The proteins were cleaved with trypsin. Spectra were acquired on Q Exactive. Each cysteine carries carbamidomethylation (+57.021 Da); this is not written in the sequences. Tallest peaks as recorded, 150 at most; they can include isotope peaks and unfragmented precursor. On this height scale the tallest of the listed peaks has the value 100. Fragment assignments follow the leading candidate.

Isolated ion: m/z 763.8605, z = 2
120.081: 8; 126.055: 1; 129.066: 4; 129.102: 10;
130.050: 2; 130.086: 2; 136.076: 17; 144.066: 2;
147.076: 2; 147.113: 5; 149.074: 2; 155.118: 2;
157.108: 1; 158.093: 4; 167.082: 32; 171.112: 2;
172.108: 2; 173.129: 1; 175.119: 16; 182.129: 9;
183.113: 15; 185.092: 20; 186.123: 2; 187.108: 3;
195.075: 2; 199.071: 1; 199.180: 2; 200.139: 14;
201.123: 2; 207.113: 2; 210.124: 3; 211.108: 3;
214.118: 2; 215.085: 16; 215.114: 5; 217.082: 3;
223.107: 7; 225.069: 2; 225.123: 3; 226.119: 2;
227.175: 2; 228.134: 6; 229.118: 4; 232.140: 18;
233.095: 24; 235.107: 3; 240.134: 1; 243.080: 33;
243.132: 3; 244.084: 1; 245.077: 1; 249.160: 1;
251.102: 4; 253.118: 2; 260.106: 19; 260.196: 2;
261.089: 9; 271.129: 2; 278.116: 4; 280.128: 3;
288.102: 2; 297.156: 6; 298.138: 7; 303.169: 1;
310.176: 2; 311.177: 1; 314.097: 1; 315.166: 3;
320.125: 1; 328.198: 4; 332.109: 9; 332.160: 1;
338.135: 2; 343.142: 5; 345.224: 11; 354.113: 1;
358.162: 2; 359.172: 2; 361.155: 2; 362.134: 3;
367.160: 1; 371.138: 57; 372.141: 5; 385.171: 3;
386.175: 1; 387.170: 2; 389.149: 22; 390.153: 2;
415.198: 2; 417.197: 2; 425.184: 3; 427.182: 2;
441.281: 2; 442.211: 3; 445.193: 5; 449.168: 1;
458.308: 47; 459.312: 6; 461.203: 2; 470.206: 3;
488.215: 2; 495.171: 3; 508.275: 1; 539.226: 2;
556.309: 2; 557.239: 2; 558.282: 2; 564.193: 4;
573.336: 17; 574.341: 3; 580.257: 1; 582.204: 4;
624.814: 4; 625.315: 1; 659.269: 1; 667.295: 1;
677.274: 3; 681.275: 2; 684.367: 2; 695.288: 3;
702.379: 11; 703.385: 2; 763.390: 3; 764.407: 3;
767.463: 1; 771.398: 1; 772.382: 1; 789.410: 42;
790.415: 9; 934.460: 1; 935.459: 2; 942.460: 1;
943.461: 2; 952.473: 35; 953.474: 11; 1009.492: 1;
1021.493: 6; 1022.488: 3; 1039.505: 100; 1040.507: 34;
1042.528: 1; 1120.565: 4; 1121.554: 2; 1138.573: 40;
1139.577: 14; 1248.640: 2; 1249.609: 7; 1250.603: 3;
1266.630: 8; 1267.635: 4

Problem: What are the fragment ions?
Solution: y(1) (175.119); y(2) (232.140); y(3) (345.224); y(4) (458.308); y(5) (573.336); y(6) (702.379); y(7) (789.410); y(8) (952.473); y(9) (1039.505); y(10) (1138.573); y(11) (1266.630); b(2) (261.089); b(3) (389.149); b(4) (488.215); y(1)-H2O (157.108); y(1)-NH3 (158.093); y(2)-NH3 (215.114); y(3)-NH3 (328.198); y(4)-NH3 (441.281); y(5)-NH3 (556.309); y(6)-H2O (684.367); y(7)-H2O (771.398); y(7)-NH3 (772.382); y(8)-H2O (934.460); y(9)-H2O (1021.493); y(10)-H2O (1120.565); y(10)-NH3 (1121.554); y(11)-NH3 (1249.609); y(11)-H2O²⁺ (624.814); b(2)-H2O (243.080); b(3)-H2O (371.138); b(4)-H2O (470.206); b(5)-H2O (557.239); a(2) (233.095); a(3) (361.155); internal LG (171.112); internal VS (187.108); internal SE-H2O (199.071); internal LL-CO (199.180); internal QV-CO (200.139); internal DL-CO (201.123); internal SE (217.082); internal SY-CO (223.107); internal LL (227.175); internal QV (228.134); internal DL (229.118); internal ED (245.077); internal SY (251.102); internal MQ (260.106); internal QVS-H2O (297.156); internal SED-H2O (314.097); internal QVS (315.166); internal SYS-H2O (320.125); internal SED (332.109); internal SYS (338.135); internal EDL (358.162); internal MQV (359.172); internal SEDL (445.193); internal YSED (495.171); immonium Y (136.076); b(2)-H2O 13C (244.084); b(3)-H2O 13C (372.141); b(3) 13C (390.153); y(4) 13C (459.312); y(5) 13C (574.341); y(11)-H2O²⁺ 13C (625.315); y(6) 13C (703.385); y(7) 13C (790.415); y(8) 13C (953.474); y(9)-H2O 13C (1022.488); y(9) 13C (1040.507); y(10) 13C (1139.577); y(11)-NH3 13C (1250.603); y(11) 13C (1267.635)

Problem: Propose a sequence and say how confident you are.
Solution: EMQVSYSEDLLGR (99%)

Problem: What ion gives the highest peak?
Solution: Peak at m/z 1039.505, assigned y(9): the last 9 residues (SYSEDLLGR), charge 1+.